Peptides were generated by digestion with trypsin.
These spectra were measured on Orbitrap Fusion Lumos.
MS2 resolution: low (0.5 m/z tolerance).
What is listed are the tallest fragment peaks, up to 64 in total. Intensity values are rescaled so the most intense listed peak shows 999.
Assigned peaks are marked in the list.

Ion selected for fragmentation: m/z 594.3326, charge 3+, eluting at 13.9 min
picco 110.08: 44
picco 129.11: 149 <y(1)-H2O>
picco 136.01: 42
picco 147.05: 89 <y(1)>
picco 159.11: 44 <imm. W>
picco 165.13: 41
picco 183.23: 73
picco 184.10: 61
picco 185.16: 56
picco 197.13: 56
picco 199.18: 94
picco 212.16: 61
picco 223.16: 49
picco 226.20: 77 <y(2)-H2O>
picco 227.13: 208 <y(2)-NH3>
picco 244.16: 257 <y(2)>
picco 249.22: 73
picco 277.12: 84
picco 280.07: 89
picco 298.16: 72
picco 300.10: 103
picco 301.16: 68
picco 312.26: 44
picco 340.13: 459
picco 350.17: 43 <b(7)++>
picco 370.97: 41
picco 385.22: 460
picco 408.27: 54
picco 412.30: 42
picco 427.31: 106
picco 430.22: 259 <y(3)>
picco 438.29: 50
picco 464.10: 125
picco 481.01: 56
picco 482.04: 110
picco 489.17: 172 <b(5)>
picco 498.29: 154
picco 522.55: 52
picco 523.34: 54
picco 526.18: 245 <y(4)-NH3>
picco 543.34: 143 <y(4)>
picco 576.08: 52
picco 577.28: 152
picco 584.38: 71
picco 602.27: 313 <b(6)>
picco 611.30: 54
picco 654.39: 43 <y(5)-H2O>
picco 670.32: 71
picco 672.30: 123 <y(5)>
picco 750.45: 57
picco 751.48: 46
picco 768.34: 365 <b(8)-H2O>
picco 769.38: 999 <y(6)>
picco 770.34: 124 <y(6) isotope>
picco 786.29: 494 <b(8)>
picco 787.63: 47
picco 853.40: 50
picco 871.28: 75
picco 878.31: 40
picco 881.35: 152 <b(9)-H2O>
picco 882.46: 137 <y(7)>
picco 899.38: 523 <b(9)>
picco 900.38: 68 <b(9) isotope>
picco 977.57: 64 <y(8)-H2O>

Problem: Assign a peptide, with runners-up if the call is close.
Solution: KSGSELPSILPEIWPK
Estimated confidence: high, 99%

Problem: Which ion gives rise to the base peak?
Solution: m/z 769.38 is labelled y(6), which refers to the last 6 residues (PEIWPK), charge 1+.

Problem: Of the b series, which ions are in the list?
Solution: b5, b6, b7, b8 and b9.

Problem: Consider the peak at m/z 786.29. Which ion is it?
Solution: Ion: b(8). m/z: 786.29. Corresponds to the first 8 residues (KSGSELPS), charge 1+.